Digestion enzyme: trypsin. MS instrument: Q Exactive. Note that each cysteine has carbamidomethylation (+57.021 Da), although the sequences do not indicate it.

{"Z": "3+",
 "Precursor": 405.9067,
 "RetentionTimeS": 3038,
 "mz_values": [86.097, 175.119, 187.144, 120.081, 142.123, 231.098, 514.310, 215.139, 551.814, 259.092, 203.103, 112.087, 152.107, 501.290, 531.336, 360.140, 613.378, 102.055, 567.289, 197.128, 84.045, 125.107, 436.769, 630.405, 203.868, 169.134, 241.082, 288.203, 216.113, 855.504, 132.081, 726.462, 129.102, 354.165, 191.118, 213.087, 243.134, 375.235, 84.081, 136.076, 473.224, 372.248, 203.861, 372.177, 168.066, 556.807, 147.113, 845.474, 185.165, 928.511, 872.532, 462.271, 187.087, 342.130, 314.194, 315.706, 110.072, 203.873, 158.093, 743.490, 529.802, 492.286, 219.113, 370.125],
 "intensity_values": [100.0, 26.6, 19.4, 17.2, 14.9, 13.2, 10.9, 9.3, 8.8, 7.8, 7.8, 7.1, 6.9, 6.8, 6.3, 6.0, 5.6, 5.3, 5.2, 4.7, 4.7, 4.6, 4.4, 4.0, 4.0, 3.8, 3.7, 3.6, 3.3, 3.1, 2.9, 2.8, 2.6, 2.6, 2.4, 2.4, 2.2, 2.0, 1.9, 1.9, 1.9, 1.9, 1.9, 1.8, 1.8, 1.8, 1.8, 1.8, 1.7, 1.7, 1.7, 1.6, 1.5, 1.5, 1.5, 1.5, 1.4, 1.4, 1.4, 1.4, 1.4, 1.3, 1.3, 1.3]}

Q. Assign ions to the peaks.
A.
ion	m/z
y1 +R	175.119
y4 +SIR	531.336
y5 +V	630.405
y5++	315.706
y6 +L	743.490
y6++	372.248
y7 +E	872.532
y7++	436.769
y8++ +E	501.290
y9++ +T	551.814
b2 +LT	215.139
b4 +EE	473.224
y1-NH3	158.093
y2-NH3	314.194
y4-NH3	514.310
y5-NH3	613.378
y6-NH3	726.462
y7-NH3	855.504
y8-H2O++	492.286
b2-H2O	197.128
a2	187.144
internal TE-CO	203.103
internal TE-H2O	213.087
internal TE	231.098
internal EE-H2O	241.082
internal EL	243.134
internal EE	259.092
internal TEE-H2O	342.130
internal EEL-H2O	354.165
internal TEE	360.140
internal EEL	372.177
immonium E-H2O	84.045
immonium L/I	86.097
immonium E	102.055
immonium R-NH3	112.087

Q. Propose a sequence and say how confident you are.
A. LTEELVSIRR [almost certain]